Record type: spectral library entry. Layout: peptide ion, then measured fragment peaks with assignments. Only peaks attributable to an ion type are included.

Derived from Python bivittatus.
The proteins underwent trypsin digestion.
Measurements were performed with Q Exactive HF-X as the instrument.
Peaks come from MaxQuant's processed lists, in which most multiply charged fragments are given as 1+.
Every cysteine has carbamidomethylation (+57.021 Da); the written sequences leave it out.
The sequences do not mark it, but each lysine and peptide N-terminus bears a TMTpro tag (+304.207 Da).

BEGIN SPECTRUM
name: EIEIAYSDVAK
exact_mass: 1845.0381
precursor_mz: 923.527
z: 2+
mass/charge, intensity, Ion
136.076, 0.02, imm Y
305.215, 0.11, cleaved tag
406.262, 0.04, a1
434.257, 0.29, b1
451.320, 0.28, y1
519.347, 0.03, a2
522.357, 0.21, y2
547.342, 0.14, b2
621.426, 0.18, y3
648.389, 0.04, a3
676.384, 0.35, b3
736.453, 0.07, y4
761.474, 0.04, a4
789.468, 0.27, b4
823.485, 0.17, y5
860.505, 0.29, b5
986.548, 0.15, y6
995.577, 0.02, a6
1023.569, 0.13, b6
1039.576, 0.01, y7-H2O
1057.586, 0.19, y7
1110.601, 0.04, b7
1170.670, 0.08, y8
1207.616, 0.02, b8-H2O
1225.628, 0.23, b8
1281.701, 0.01, y9-H2O
1296.701, 0.02, a9
1299.713, 0.07, y9
1324.696, 0.11, b9
1395.734, 0.08, b10
1412.798, 0.06, y10
1846.046, 1.00, parent
END SPECTRUM
Confidence in the match: 99%

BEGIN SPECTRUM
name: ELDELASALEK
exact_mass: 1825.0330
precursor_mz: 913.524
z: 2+
mass/charge, intensity, Ion
305.214, 0.07, cleaved tag
406.262, 0.02, a1
434.257, 0.16, b1
451.320, 0.20, y1
519.346, 0.01, a2
547.341, 0.05, b2
562.352, 0.01, y2-H2O
580.363, 0.12, y2
662.368, 0.19, b3
693.446, 0.11, y3
763.419, 0.04, a4
764.483, 0.08, y4
791.410, 0.18, b4
851.515, 0.15, y5
876.500, 0.03, a5
904.493, 0.17, b5
922.553, 0.13, y6
975.531, 0.18, b6
1034.564, 0.01, a7
1035.638, 0.06, y7
1044.552, 0.05, b7-H2O
1062.563, 0.09, b7
1115.589, 0.10, b8-H2O
1133.600, 0.08, b8
1146.670, 0.01, y8-H2O
1164.679, 0.08, y8
1246.684, 0.08, b9
1279.707, 0.04, y9
1375.726, 0.09, b10
1392.791, 0.04, y10
1826.038, 1.00, parent
END SPECTRUM
Confidence in the match: 99%

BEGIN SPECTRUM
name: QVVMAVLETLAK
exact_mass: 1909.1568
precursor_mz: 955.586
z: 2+
mass/charge, intensity, Ion
305.214, 0.24, cleaved tag
401.223, 0.04, int VVMA
405.278, 0.17, a1
433.273, 0.94, b1
451.320, 0.92, y1
504.347, 0.21, a2
522.357, 0.65, y2
532.342, 0.76, b2
603.415, 0.13, a3
631.410, 0.98, b3
635.441, 0.31, y3
736.489, 0.49, y4
762.450, 0.73, b4
833.487, 1.00, b5
847.520, 0.05, y5-H2O
865.531, 0.40, y5
932.555, 0.95, b6
947.081, 0.11, parent-NH3++
978.614, 0.26, y6
1045.640, 0.48, b7
1077.687, 0.27, y7
1148.721, 0.31, y8
1174.683, 0.54, b8
1257.719, 0.26, b9-H2O
1275.727, 0.31, b9
1279.760, 0.36, y9
1378.831, 0.31, y10
1477.893, 0.17, y11
END SPECTRUM
Confidence in the match: 99%

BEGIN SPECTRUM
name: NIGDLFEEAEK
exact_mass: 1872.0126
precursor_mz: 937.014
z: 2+
mass/charge, intensity, Ion
120.081, 0.07, imm F
305.214, 0.21, cleaved tag
391.262, 0.02, a1
419.257, 0.23, b1
451.320, 0.45, y1
504.346, 0.06, a2
532.342, 0.12, b2
562.352, 0.02, y2-H2O
580.363, 0.17, y2
589.363, 0.03, b3
651.400, 0.17, y3
704.389, 0.28, b4
762.433, 0.02, y4-H2O
780.440, 0.11, y4
817.474, 0.13, b5
909.484, 0.09, y5
964.543, 0.09, b6
1056.554, 0.07, y6
1093.584, 0.13, b7
1169.638, 0.12, y7
1222.625, 0.15, b8
1284.659, 0.05, y8
1293.659, 0.07, b9
1341.686, 0.11, y9
1422.708, 0.10, b10
1454.766, 0.05, y10
1873.018, 1.00, parent
END SPECTRUM
Confidence in the match: 99%

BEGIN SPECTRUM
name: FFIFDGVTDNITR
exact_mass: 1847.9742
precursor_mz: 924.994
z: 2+
mass/charge, intensity, Ion
120.081, 0.14, imm F
175.119, 0.26, y1
259.140, 0.06, y2-NH3
276.167, 0.03, y2
305.215, 0.16, cleaved tag
424.288, 0.10, a1
452.283, 0.28, b1
486.267, 0.06, y4-NH3
503.293, 0.53, y4
571.356, 0.04, a2
599.352, 0.19, b2
684.439, 0.05, a3
712.435, 0.15, b3
859.505, 0.06, b4
875.459, 0.90, y8
974.531, 0.17, b5
990.485, 0.05, y9
1031.549, 0.08, b6
1130.625, 0.06, b7
1137.552, 0.17, y10
1250.632, 0.12, y11
1346.696, 0.08, b9
1397.707, 0.21, y12
1848.979, 1.00, parent
END SPECTRUM
Confidence in the match: 99%